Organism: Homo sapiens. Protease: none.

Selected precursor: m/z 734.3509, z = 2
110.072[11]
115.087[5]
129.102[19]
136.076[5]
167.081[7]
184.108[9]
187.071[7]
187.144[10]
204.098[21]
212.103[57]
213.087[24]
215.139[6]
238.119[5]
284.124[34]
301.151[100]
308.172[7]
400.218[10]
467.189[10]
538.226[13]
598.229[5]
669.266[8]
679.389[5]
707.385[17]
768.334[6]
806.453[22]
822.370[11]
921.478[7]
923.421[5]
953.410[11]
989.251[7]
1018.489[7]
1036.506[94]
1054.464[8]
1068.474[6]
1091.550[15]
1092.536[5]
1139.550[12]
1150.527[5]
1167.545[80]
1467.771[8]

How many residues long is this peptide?
14 residues.

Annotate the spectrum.
y2 204.098, y3 301.151, y10 1068.474, b2 215.139, b4 400.218, b7 707.385, b8 806.453, b9 921.478, b10 1036.506, b11 1167.545, y2-NH3 187.071, y3-NH3 284.124, b10-H2O 1018.489, b11-NH3 1150.527, a2 187.144, a7 679.389, a11 1139.550, internal PN-CO 184.108, internal PN 212.103, internal VAH 308.172, internal HVDD 467.189, H immonium 110.072

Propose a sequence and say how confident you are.
LTNAVAHVDDMPNA
P(correct): 99%
Other contenders: none close

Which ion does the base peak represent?
The peak at m/z 301.151 comes from y3, that is, the last 3 residues (PNA), charge 1+.

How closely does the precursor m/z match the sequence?
The calculated value is m/z 734.3485, and the resulting error is +3.3 ppm.

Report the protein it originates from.
Hemoglobin subunit alpha (HBA1, P69905), residues 67 to 80.